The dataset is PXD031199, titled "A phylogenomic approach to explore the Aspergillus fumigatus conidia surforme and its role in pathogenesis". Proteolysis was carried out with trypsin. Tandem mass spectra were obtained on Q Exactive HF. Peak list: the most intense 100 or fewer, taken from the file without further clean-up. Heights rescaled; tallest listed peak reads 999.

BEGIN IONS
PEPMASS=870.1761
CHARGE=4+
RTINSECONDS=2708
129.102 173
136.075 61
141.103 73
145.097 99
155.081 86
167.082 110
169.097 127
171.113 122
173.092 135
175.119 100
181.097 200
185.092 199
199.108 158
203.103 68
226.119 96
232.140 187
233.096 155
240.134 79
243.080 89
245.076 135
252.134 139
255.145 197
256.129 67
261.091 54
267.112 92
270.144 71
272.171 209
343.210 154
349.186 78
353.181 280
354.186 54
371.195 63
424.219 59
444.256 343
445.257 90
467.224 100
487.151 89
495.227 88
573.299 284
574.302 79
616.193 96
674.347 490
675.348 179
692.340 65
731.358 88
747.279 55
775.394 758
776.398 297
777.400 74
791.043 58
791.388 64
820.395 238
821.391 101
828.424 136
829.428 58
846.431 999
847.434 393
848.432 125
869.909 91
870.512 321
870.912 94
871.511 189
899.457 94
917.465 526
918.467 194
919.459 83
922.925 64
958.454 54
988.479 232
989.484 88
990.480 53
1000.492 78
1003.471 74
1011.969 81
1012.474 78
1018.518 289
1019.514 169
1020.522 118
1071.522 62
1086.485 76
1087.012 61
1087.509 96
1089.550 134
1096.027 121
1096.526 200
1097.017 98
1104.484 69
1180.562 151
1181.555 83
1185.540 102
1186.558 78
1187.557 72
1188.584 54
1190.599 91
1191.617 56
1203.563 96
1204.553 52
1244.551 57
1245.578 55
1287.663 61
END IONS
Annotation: 175.119: y1 +R, 272.171: y2 +P, 343.210: y3 +A, 444.256: y4 +T, 573.299: y5 +E, 674.347: y6 +T, 775.394: y7 +T, 846.431: y8 +A, 917.465: y9 +A, 1018.518: y10 +T, 1089.550: y11 +A, 1190.599: y12 +T, 1287.663: y13 +P, 261.091: b2 +EM, 747.279: b6, 1104.484: b9 +QKT, 1203.563: b10 +V, 1011.969: b18++, 1096.027: b20++ +PA, 255.145: y2-NH3, 828.424: y8-H2O, 899.457: y9-H2O, 243.080: b2-H2O, 487.151: b4-H2O, 616.193: b5-H2O, 1086.485: b9-H2O, 1185.540: b10-H2O, 1003.471: b18-NH3++, 1087.012: b20-H2O++, 1087.509: b20-NH3++, 1186.558: b22-NH3++, 233.096: a2, 141.103: int(AP-CO), 145.097: int(TA-CO), 155.081: int(TA-H2O), 169.097: int(AP), 171.113: int(PT-CO), 173.092: int(TA), 181.097: int(PT-H2O), 185.092: int(TT-H2O), 199.108: int(PT), 203.103: int(TT), 226.119: int(GAP), 240.134: int(APA), 245.076: int(ED), 252.134: int(APT-H2O), 270.144: int(APT), 353.181: int(ELQ-H2O), 371.195: int(ELQ), 692.340: int(PKEEHA), 354.186: int(ELQ-H2O) M+1, 445.257: y4 M+1, 574.302: y5 M+1, 675.348: y6 M+1, 776.398: y7 M+1, 777.400: y7 M+2, 829.428: y8-H2O M+1, 847.434: y8 M+1, 848.432: y8 M+2, 918.467: y9 M+1, 1012.474: b18++ M+1, 1019.514: y10 M+1, 1020.522: y10 M+2, 1096.526: b20++ M+1
Hits: {"EMEDELQKTVPKEEHAGAPAPTATAATTETAPR": "very strong, 99%"}
PTMs: none
Theoretical neutral mass: 3476.6729 Da
Backbone bonds with an ion: 18 of 32
Order not shown by the fragments: E1-M2, E3-L6, Q7-T9, P11-A18, P19-A20